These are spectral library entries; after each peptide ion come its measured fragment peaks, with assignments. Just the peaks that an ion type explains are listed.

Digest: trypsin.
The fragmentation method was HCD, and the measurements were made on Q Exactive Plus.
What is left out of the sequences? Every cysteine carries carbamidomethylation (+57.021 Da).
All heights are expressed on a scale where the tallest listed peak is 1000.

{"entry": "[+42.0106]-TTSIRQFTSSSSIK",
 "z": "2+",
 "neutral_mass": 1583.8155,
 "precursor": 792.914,
 "moz": [120.080, 129.102, 130.086, 147.112, 260.196, 314.133, 347.227, 434.261, 489.254, 523.765, 601.327, 729.388, 783.906, 876.454, 977.501, 1064.530, 1123.573, 1151.561, 1210.606, 1238.597, 1297.632, 1307.620, 1325.628, 1410.717, 1438.711],
 "ab": [222, 681, 607, 1000, 366, 160, 236, 147, 138, 215, 145, 162, 428, 243, 284, 177, 183, 188, 136, 232, 297, 391, 744, 455, 381],
 "annotation": ["imm(F)", "y_1-H2O", "y_1-NH3", "y_1", "y_2", "b_3-H2O", "y_3", "y_4", "b_8(2+)", "b_9-H2O(2+)", "b_5", "b_6", "parent-H2O(2+)", "b_7", "b_8", "b_9", "y_10-NH3", "b_10", "a_11", "b_11", "a_12", "b_12-H2O", "b_12", "a_13", "b_13"]}
Probability: 0.99

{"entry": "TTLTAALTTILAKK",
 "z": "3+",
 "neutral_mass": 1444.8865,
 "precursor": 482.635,
 "moz": [129.101, 130.085, 145.096, 147.112, 173.091, 175.106, 185.091, 187.143, 197.127, 200.138, 203.101, 215.137, 244.127, 275.205, 298.174, 346.242, 357.210, 459.325, 479.814, 515.334, 541.294, 565.856, 572.410, 673.456, 774.502, 887.584, 958.621, 1029.658],
 "ab": [542, 1000, 243, 241, 330, 799, 334, 634, 253, 172, 589, 388, 336, 221, 251, 260, 220, 422, 114, 113, 126, 163, 233, 392, 690, 323, 312, 256],
 "annotation": ["y_1-H2O", "y_1-NH3", "TA-CO internal", "y_1", "TA internal", "a_2", "b_2-H2O", "TL-CO internal", "TL-H2O internal", "AK internal", "b_2", "TL internal", "TAA internal", "y_2", "b_3-H2O", "y_3", "LTAA internal", "y_4", "y_9(2+)", "y_10(2+)", "b_6-H2O", "y_11(2+)", "y_5", "y_6", "y_7", "y_8", "y_9", "y_10"]}
Probability: 0.99